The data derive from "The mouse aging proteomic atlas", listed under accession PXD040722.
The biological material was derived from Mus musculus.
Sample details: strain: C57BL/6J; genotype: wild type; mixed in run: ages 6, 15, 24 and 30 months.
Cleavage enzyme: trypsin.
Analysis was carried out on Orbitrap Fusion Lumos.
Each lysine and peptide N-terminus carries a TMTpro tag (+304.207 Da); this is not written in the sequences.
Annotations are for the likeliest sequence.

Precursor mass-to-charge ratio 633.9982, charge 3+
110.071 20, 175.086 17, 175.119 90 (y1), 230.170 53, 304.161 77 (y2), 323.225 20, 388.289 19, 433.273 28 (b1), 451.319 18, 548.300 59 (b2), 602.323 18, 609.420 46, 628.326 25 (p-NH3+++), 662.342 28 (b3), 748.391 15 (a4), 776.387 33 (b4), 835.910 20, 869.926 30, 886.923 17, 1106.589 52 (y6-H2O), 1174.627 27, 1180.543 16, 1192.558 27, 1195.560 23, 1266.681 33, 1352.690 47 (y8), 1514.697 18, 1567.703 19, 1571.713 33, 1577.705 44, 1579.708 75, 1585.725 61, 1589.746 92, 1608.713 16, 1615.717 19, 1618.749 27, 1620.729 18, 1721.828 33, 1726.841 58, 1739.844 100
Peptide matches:
* QDNNW(ox)GKEER, 0.70
Neutral mass: 1898.973 Da